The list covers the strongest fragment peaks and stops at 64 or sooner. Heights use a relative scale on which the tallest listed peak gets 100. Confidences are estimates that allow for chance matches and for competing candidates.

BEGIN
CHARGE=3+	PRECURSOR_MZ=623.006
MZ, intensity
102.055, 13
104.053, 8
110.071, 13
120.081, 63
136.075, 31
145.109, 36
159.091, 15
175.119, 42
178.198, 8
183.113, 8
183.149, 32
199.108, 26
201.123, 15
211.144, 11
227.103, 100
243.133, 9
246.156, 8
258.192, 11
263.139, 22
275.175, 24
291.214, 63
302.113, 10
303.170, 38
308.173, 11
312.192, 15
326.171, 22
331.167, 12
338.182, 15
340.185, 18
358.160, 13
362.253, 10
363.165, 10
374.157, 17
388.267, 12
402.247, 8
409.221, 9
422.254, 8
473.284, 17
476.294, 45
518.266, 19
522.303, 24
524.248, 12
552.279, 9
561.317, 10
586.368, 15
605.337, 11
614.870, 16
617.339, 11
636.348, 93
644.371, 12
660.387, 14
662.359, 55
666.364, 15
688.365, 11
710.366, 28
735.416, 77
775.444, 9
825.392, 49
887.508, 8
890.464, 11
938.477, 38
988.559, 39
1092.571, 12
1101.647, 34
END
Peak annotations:
102.06 imm. E
136.08 imm. Y
145.11 cleaved tag
291.21 y1
303.17 y4^2
308.17 b1
358.16 internal LED
402.25 y2-17
409.22 b2
476.29 y3
522.30 b3
605.34 y4
636.35 b4
662.36 y5
735.42 b5
775.44 y6
890.46 y7
1092.57 b8
Peptide: [+144.1021]-YTLNVLEDLGEGQK[+144.1021]
Match probability: 99%
Calculated monoisotopic mass: 1865.9978 Da
Intensity explained: 38%
Bonds covered: 11 of 13
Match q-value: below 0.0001
Source protein: Plastin-3 (Pls3, Q99K51)
Position in protein: 505-518
Taxon: Mus musculus
Order taken from the database: L6-E7, G12-Q13

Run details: The sample was prepared from Mus musculus. Conditions of this sample: material: sperm; itraq mix: Cmtm4 knockout and wild type. The proteins were cleaved with trypsin. The spectra were recorded on Q Exactive.